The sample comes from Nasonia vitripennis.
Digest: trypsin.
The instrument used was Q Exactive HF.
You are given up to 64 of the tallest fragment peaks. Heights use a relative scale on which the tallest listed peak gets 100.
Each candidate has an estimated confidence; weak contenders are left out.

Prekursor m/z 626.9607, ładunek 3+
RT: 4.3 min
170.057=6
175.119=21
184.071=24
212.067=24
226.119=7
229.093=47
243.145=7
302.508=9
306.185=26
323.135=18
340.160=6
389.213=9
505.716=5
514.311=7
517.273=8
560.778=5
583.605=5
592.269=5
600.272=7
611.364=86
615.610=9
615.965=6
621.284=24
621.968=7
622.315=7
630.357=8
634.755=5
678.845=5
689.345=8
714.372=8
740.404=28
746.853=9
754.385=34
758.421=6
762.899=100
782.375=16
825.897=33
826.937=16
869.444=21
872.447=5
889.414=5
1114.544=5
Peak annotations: 175.119: y_1 | 212.067: b_2-17 | 229.093: b_2 | 243.145: int(NK) | 306.185: y_5^2+ | 505.716: b_9^2+ | 514.311: y_4 | 560.778: y_9^2+ | 611.364: y_5 | 621.284: prec-17^3+ | 634.755: b_11^2+ | 689.345: y_11^2+ | 740.404: y_6 | 746.853: y_12^2+ | 782.375: y_13^2+ | 825.897: y_14^2+ | 869.444: y_7
Hits:
1. NNSADKENHEEPPNKR (99%)
PTMs: none
Formula: C75H119N27O30
Mass error: -0.7 ppm
Intensity explained: 53%
Bond coverage: 10 of 15
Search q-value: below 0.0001
Order taken from the database: K6-E7, N8-H9, P13-K15